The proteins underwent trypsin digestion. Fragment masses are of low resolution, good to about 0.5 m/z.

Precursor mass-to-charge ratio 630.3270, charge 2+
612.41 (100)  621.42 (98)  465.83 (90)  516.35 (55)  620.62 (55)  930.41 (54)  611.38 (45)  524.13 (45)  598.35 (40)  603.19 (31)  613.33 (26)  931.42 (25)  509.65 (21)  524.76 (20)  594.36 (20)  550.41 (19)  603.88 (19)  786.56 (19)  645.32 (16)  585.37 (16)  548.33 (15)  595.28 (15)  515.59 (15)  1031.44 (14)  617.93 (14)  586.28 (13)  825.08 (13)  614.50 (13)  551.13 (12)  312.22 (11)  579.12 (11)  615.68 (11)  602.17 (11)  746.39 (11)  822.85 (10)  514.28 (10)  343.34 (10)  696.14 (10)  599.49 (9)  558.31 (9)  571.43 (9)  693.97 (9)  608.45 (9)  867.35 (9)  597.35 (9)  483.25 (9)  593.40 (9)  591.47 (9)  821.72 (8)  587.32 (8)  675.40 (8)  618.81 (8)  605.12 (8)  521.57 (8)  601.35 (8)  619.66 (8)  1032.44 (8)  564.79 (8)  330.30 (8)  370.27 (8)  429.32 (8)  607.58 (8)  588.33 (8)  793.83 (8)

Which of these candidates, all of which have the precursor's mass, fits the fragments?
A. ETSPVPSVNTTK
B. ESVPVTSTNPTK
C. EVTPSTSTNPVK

Answer: C

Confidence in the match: 99%
Peak identities: 343.34 y3, 558.31 y5, 645.32 y6, 746.39 y7, 930.41 y9, 465.83 y9 2+, 1031.44 y10, 516.35 y10 2+, 330.30 b3, 514.28 b5, 312.22 b3-H2O, 621.42 p-H2O 2+, 931.42 y9 M+1, 1032.44 y10 M+1